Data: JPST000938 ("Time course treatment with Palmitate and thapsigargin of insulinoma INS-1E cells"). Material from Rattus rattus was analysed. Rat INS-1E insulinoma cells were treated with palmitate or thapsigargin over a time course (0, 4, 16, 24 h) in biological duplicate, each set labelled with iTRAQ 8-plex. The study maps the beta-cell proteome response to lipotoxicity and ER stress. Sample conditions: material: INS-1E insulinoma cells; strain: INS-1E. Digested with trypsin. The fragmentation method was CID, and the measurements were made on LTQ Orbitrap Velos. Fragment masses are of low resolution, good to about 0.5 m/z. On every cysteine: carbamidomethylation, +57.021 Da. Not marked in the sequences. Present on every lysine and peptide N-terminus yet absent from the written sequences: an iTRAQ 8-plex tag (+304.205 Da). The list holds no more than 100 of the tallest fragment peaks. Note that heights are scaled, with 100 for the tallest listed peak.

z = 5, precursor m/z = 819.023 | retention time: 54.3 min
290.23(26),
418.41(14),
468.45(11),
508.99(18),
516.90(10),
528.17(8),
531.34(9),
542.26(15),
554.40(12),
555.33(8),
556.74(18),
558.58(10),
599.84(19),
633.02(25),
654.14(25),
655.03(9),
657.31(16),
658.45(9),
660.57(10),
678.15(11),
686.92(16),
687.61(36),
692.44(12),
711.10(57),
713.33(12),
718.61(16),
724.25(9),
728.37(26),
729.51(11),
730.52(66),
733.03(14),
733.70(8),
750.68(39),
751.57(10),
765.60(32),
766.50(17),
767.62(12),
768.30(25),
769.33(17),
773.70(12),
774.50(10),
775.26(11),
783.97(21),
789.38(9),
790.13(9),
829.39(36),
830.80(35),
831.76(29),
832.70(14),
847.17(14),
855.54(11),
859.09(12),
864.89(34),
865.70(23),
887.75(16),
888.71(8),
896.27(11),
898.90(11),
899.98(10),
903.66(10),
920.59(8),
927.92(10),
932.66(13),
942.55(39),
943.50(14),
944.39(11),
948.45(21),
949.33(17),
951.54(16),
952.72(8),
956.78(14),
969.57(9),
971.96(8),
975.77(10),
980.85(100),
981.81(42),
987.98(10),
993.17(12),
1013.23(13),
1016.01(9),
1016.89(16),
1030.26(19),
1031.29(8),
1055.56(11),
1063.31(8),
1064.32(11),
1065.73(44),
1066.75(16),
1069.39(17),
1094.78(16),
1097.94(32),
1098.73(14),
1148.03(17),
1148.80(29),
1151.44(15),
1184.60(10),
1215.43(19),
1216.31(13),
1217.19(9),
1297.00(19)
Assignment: YSPLHNVKLPEADDIQYPSM[Oxidation]LLLTADHDDR (99%)
Calculated mass: 4090.0931 Da; Share of listed intensity explained: 24%; Protein match: Prolyl endopeptidase (Prep, O70196); Measured neutral mass: 4090.079 Da; Stretches of unproven order: Y1-L4, H5-N6, K8-I15, P18-L21, H27-D28, D29-R30
Identified fragments: 290.23 (y2), 542.26 (y4), 657.31 (y5), 728.37 (y6), 829.39 (y7), 942.55 (y8), 1055.56 (y9), 528.17 (y9 2+), 750.68 (y13 2+), 896.27 (y15 2+), 765.60 (b4), 508.99 (b6 2+), 558.58 (b7 2+), 1151.44 (b15 2+), 1215.43 (b16 2+), 1297.00 (b17 2+), 864.89 (b17 3+), 658.45 (y5 isotope), 729.51 (y6 isotope), 766.50 (b4 isotope), 943.50 (y8 isotope)